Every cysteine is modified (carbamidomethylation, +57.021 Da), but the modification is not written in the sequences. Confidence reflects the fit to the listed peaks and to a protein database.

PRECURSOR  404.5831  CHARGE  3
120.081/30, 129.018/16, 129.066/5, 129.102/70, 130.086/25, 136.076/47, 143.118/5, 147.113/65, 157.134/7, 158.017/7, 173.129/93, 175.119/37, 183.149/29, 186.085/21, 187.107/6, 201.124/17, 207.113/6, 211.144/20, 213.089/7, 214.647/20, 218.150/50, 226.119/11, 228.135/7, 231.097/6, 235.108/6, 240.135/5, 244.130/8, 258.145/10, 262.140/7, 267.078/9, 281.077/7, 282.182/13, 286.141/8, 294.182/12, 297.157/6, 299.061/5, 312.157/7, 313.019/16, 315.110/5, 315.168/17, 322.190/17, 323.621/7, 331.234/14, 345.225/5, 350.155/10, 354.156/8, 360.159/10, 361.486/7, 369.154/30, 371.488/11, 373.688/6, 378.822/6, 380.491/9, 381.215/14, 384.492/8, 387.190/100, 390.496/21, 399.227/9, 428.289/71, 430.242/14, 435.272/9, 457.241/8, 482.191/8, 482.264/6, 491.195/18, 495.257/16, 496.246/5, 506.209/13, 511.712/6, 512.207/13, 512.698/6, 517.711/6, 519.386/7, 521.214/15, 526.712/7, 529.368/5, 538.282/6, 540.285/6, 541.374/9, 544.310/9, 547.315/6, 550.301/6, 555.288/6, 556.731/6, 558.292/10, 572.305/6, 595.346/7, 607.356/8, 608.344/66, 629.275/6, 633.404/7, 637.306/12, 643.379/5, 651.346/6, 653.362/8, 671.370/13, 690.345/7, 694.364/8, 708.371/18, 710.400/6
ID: VNKDTLLPIAK (0.99)
Modifications: none
Formula: C55H98N14O16
Intensity explained: 26%
Bond coverage: 7 of 10
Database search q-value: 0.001
Precursor neutral mass: 1210.727 Da
What each peak is: y1-H2O at 129.102, y1-NH3 at 130.086, y1 at 147.113, y2-NH3 at 201.124, y4++ at 214.647, y2 at 218.150, internal-PIA at 282.182, y3 at 331.234, y4 at 428.289, b4 at 457.241, y5 at 541.374, b5 at 558.292, a6 at 643.379, b6-H2O at 653.362, b6 at 671.370

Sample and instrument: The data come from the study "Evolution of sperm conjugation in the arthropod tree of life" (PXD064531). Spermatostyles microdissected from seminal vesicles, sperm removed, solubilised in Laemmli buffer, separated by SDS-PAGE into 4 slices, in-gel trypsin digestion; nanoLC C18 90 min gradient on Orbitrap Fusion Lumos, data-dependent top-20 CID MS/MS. Sample conditions: organism: Cuerna striata; material: spermatostyles (pooled from several males); extract: SDS-PAGE gel slice, in-gel tryptic digest; fraction: gel slice 2. Digestion: trypsin. For these measurements the instrument was Orbitrap Fusion Lumos.